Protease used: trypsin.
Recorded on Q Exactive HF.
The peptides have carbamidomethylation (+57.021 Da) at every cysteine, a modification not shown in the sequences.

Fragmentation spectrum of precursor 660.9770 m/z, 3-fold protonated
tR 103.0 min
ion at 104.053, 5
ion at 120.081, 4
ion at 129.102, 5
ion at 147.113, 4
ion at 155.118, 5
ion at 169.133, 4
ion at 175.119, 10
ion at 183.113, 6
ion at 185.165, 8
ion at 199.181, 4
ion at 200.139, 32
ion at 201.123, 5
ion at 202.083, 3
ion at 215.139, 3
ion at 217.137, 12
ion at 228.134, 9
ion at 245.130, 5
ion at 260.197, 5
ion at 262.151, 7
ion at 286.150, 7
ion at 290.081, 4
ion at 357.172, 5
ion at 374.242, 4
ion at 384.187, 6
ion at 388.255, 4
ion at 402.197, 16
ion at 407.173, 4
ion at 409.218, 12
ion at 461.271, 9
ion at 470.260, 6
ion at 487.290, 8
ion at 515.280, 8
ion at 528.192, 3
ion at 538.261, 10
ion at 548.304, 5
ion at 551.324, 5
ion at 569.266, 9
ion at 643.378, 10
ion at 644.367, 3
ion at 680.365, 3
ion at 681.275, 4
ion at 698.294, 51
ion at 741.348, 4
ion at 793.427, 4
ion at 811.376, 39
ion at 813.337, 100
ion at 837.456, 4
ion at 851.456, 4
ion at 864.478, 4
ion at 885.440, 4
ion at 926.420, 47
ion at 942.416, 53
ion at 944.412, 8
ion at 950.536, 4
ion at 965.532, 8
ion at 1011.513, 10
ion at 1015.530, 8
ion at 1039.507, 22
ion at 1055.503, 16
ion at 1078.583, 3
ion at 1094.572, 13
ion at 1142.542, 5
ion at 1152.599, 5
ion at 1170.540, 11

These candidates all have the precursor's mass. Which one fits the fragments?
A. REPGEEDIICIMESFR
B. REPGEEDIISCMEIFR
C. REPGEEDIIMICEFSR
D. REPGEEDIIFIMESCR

Selected: C, REPGEEDIIMICEFSR.

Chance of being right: 99%
Ions assigned: [(104.053, "immonium M"), (120.081, "immonium F"), (175.119, "y1"), (217.137, "IM-CO internal"), (245.130, "IM internal"), (262.151, "y2"), (286.150, "b2"), (290.081, "CE internal"), (407.173, "b7^2"), (409.218, "y3"), (528.192, "PGEED internal"), (538.261, "y4"), (569.266, "b5"), (681.275, "b6-NH3"), (698.294, "y5"), (811.376, "y6"), (813.337, "b7"), (926.420, "b8"), (942.416, "y7"), (1011.513, "a9"), (1039.507, "b9"), (1055.503, "y8"), (1142.542, "a10"), (1170.540, "b10")]